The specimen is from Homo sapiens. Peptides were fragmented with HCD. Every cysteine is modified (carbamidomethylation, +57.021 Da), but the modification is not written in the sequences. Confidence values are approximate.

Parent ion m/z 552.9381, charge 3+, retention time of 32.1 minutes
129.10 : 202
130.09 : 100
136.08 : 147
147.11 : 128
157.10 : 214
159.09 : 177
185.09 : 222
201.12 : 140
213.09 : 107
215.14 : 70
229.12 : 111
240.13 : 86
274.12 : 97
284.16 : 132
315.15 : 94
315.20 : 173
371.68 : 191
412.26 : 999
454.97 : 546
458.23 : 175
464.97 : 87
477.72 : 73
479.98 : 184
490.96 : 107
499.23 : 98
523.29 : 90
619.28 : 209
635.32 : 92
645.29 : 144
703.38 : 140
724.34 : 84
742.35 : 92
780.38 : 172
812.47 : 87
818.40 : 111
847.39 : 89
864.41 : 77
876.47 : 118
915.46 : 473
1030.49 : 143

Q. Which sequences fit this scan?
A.
1) PSWQKDPDYQPPAK | 99%

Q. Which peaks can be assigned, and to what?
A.
147.11	y1
315.20	y3
412.26	y4
703.38	y6
818.40	y7
915.46	y8
458.23	y8^2+
1030.49	y9
780.38	y13^2+
185.09	b2
499.23	b4
742.35	b6
371.68	b6^2+
477.72	b8^2+
129.10	y1-H2O
130.09	y1-NH3
201.12	y2-NH3
523.29	y5-NH3
635.32	y11-NH3^2+
724.34	b6-H2O
157.10	a2
213.09	internal-DP
274.12	internal-SW
315.15	internal-WQ
136.08	Y immonium
159.09	W immonium

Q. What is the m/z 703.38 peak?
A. The m/z 703.38 peak is y6, meaning the last 6 residues (YQPPAK), charge 1+.

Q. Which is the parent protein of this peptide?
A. Transcriptional repressor CTCF (CTCF, P49711), residues 189 to 202.

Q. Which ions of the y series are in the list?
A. y1, y3, y4, y6, y7, y8, y9 and y13.

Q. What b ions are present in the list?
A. b2, b4, b6 and b8.